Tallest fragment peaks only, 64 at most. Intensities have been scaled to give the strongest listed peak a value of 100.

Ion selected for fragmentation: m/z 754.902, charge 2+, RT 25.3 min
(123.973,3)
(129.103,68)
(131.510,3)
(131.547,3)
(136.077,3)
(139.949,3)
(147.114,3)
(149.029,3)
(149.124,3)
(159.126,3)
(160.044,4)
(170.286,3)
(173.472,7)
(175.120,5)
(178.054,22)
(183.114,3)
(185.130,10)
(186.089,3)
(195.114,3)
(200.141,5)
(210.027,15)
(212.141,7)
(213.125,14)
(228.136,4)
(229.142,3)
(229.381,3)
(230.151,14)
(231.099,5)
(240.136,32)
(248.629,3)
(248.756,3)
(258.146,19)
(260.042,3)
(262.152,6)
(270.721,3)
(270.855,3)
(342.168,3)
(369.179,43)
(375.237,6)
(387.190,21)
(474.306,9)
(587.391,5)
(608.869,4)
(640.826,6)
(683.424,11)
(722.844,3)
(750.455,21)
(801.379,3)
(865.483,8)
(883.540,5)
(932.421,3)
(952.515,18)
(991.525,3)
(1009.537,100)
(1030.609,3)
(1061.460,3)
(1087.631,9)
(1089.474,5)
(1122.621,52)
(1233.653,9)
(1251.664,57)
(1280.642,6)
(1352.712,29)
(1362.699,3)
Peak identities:
1009.537  y9
129.103  a1
1251.664  y11
1122.621  y10
369.179  b3-H2O
240.136  b2-H2O
1352.712  y12
387.190  b3
750.455  y6
258.146  b2
952.515  y8
230.151  a2
474.306  y4
1233.653  y11-H2O
865.483  y7
375.237  y3
262.152  y2
175.120  y1
231.099  int(TE)
587.391  y5
991.525  y9-H2O
136.077  imm. Y
Best match: [+57.0215]-VTEIGSDYIVISR
Estimated probability: 75%
Could also be: something else, probability 25%
Precursor neutral mass: 1507.789 Da

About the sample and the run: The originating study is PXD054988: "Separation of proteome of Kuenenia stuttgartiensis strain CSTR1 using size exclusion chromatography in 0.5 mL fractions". Sample species: Candidatus Kuenenia stuttgartensis. The sample: run type: fraction series; strain: CSTR1; material: cell extract; extract: size exclusion fraction F18 (0.5 mL); fraction: F18. Digestion enzyme: trypsin. Fragment spectra were generated by HCD and measured on Orbitrap Fusion.